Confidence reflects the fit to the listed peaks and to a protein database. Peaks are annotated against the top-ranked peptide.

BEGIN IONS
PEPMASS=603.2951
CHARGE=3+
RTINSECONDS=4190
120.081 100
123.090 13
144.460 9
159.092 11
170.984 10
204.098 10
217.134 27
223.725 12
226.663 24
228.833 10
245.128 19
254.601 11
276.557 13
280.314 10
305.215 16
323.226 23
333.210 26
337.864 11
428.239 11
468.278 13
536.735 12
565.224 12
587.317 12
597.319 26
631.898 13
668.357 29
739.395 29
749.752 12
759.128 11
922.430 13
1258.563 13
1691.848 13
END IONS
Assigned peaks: y5 565.224, y8 922.430, b1 468.278, b2 597.319, b3 668.357, b4 739.395, imm(F) 120.081, cleaved tag 305.215
Rank 1: [TMTpro]-YEAAFPFLSPC[Methylthio]GR
Conf.: 99%
Calculated mass: 1806.8758 Da; Matched intensity: 42%; Bond coverage: 6 of 12; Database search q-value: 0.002; Source protein: UPF0598 protein C8orf82 (C8orf82, Q6P1X6); Position in protein: 88-100; Protein's organism: Homo sapiens; Precursor neutral mass: 1806.863 Da; Order not shown by the fragments: P6-L8, S9-R13

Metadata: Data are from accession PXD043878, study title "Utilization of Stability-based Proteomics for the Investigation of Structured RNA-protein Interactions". The specimen is from Homo sapiens. Sample conditions: strain: LNCaP; material: nuclear lysate. The digest was prepared with trypsin. The peptide ions were fragmented by HCD; the mass spectrometer was Orbitrap Exploris 480.